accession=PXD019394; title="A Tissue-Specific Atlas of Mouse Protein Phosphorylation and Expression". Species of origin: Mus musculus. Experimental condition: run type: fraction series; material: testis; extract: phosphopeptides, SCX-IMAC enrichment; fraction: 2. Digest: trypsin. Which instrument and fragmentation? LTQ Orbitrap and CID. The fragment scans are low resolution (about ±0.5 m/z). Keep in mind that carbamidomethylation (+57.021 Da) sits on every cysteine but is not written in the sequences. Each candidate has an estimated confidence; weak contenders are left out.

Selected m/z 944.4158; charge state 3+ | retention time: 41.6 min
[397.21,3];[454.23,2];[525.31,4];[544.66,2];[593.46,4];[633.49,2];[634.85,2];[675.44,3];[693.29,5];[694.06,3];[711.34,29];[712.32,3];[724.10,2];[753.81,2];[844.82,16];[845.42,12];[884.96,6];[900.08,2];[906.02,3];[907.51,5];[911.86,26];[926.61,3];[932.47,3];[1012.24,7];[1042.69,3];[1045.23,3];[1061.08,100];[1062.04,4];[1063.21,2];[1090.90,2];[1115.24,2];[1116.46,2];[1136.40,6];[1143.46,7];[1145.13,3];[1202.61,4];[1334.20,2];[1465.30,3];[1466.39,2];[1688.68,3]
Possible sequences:
1) LGEQGPEPGPT[Phospho]PPQT[Phospho]PT[Phospho]PPSTPPLAK (prob. 0.65)
Precursor neutral mass: 2830.226 Da
Fragment annotation: 525.31 y5; 907.51 y9; 593.46 y11^2; 1688.68 y15; 844.82 y15^2; 1061.08 y19^2; 711.34 b7; 1143.46 b11; 693.29 b7-18; 1145.13 b21-18^2; 911.86 precursor-98^3; 712.32 b7 isotope